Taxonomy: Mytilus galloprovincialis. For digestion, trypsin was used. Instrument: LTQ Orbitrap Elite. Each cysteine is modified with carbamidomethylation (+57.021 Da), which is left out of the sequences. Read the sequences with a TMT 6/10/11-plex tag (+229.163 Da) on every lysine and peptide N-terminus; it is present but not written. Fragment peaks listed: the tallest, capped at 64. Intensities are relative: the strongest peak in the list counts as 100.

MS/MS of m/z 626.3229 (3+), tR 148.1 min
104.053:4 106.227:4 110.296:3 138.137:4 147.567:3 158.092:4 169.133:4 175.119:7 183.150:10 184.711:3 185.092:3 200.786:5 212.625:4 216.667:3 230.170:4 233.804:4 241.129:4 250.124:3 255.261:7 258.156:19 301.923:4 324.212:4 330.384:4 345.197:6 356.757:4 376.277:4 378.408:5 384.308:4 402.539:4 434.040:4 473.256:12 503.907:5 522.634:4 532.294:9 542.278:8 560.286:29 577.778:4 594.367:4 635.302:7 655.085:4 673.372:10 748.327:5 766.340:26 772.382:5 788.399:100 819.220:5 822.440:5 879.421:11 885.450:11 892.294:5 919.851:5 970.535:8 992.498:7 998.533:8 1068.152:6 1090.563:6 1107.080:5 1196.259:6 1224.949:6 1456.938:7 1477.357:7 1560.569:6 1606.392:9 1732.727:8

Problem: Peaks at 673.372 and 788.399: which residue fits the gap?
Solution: gap=115.027; residue=aspartate (D); residue mass=115.027

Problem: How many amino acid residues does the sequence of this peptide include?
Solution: Number of residues: 14.

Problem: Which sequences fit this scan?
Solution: DQSLDPLIMETETR
Estimated probability: 0.99

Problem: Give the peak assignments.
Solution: 104.053: immonium M, 158.092: y_1-NH3, 175.119: y_1, 230.170: whole tag, 258.156: y_2-H2O, 345.197: b_1, 473.256: b_2, 532.294: a_3, 542.278: b_3-H2O, 560.286: b_3, 635.302: y_5, 673.372: b_4, 748.327: y_6-H2O, 766.340: y_6, 788.399: b_5, 879.421: y_7, 885.450: b_6, 970.535: a_7, 992.498: y_8, 998.533: b_7

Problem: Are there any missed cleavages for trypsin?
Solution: Zero.

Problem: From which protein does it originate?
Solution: Rootletin (MGAL_10B045041, A0A8B6DSH5), residues 134 to 147 (not unique: other genes encoding it, 1).

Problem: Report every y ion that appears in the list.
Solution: y1, y5, y6, y7 and y8.

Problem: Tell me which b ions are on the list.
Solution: b1, b2, b3, b4, b5, b6 and b7.